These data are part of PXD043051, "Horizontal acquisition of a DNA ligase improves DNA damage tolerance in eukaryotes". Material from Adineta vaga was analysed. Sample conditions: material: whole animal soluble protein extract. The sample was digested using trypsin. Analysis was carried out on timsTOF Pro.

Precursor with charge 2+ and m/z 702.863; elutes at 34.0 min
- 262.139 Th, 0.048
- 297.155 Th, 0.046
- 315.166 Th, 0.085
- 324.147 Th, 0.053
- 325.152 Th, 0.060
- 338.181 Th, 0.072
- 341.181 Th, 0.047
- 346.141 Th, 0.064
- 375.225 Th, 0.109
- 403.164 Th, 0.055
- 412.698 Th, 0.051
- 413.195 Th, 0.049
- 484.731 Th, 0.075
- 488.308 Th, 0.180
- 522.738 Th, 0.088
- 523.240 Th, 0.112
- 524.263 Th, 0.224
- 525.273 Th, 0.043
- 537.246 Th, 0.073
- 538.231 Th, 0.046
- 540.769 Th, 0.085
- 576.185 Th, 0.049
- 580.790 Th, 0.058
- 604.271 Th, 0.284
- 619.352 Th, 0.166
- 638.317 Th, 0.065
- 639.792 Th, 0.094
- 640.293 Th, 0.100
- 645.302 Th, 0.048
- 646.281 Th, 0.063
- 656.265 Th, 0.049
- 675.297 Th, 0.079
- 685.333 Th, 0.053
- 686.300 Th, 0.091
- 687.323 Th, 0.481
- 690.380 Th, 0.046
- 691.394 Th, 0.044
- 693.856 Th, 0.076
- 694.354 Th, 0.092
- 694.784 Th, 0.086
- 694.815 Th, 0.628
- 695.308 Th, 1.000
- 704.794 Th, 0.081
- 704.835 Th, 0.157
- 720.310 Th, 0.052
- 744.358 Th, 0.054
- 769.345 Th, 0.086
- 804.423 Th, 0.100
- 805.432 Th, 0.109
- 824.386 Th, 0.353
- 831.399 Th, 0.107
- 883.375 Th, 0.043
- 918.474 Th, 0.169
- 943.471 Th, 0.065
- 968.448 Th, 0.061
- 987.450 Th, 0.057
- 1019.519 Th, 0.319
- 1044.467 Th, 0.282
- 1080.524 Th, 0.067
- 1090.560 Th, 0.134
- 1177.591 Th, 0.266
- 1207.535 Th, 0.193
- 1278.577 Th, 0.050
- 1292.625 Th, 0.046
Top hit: INSATNNAMILDK (99%)
Mods: none
Elemental formula: C58H101N17O21S
Calculated monoisotopic mass: 1403.7079 Da
Matched intensity: 24%
Neutral mass: 1403.711 Da
Residues whose order the peaks leave open: I1-N2, D12-K13
Peaks accounted for:
- 262.139 Th, 0.048 y(2)
- 297.155 Th, 0.046 b(3)-H2O
- 315.166 Th, 0.085 b(3)
- 324.147 Th, 0.053 none
- 325.152 Th, 0.060 none
- 338.181 Th, 0.072 none
- 341.181 Th, 0.047 none
- 346.141 Th, 0.064 none
- 375.225 Th, 0.109 y(3)
- 403.164 Th, 0.055 none
- 412.698 Th, 0.051 none
- 413.195 Th, 0.049 none
- 484.731 Th, 0.075 none
- 488.308 Th, 0.180 y(4)
- 522.738 Th, 0.088 none
- 523.240 Th, 0.112 none
- 524.263 Th, 0.224 none
- 525.273 Th, 0.043 none
- 537.246 Th, 0.073 none
- 538.231 Th, 0.046 none
- 540.769 Th, 0.085 none
- 576.185 Th, 0.049 none
- 580.790 Th, 0.058 y(11)-NH3++
- 604.271 Th, 0.284 none
- 619.352 Th, 0.166 y(5)
- 638.317 Th, 0.065 none
- 639.792 Th, 0.094 none
- 640.293 Th, 0.100 none
- 645.302 Th, 0.048 none
- 646.281 Th, 0.063 none
- 656.265 Th, 0.049 none
- 675.297 Th, 0.079 none
- 685.333 Th, 0.053 none
- 686.300 Th, 0.091 none
- 687.323 Th, 0.481 none
- 690.380 Th, 0.046 y(6)
- 691.394 Th, 0.044 none
- 693.856 Th, 0.076 precursor-H2O++
- 694.354 Th, 0.092 precursor-NH3++
- 694.784 Th, 0.086 none
- 694.815 Th, 0.628 none
- 695.308 Th, 1.000 none
- 704.794 Th, 0.081 none
- 704.835 Th, 0.157 none
- 720.310 Th, 0.052 none
- 744.358 Th, 0.054 none
- 769.345 Th, 0.086 b(8)-NH3
- 804.423 Th, 0.100 y(7)
- 805.432 Th, 0.109 none
- 824.386 Th, 0.353 none
- 831.399 Th, 0.107 none
- 883.375 Th, 0.043 none
- 918.474 Th, 0.169 y(8)
- 943.471 Th, 0.065 none
- 968.448 Th, 0.061 none
- 987.450 Th, 0.057 none
- 1019.519 Th, 0.319 y(9)
- 1044.467 Th, 0.282 none
- 1080.524 Th, 0.067 none
- 1090.560 Th, 0.134 y(10)
- 1177.591 Th, 0.266 y(11)
- 1207.535 Th, 0.193 none
- 1278.577 Th, 0.050 none
- 1292.625 Th, 0.046 none
Likely interfering peptide: QAYGYHYWYR/2 at m/z 703.82, with y(2) (338.181) | y(3) (524.263) | y(4) (687.323) | b(6) (720.310) | y(5) (824.386) | b(7) (883.375) | y(6) (987.450) | y(7) (1044.467) | y(8) (1207.535) | y(9) (1278.577)